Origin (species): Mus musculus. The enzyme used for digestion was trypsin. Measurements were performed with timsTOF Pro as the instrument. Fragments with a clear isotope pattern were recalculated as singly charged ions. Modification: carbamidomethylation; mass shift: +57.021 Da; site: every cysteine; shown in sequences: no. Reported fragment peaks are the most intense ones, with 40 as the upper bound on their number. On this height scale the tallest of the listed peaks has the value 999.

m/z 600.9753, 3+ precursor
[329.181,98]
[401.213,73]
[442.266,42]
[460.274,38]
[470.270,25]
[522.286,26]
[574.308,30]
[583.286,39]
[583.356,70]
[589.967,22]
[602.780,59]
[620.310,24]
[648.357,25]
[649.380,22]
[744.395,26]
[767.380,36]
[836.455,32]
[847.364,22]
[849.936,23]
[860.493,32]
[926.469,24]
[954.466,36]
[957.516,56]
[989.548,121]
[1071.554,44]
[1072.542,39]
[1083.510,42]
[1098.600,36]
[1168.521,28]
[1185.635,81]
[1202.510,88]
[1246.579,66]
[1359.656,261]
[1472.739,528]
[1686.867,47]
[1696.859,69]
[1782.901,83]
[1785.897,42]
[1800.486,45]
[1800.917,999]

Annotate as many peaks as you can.
401.213 -> y3+ +PER, 954.466 -> y8+, 1083.510 -> y9+ +E, 1246.579 -> y10+ +Y, 1359.656 -> y11+ +L, 1472.739 -> y12+ +I, 1686.867 -> y13+ +K[hydroxyisobutyryl], 329.181 -> b2+ +NK[hydroxyisobutyryl], 442.266 -> b3+ +I, 1800.917 -> precursor+

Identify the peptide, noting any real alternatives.
  NK[hydroxyisobutyryl]ILYESTHLDPER, probability 0.90

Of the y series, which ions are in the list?
y3, y8, y9, y10, y11, y12 and y13.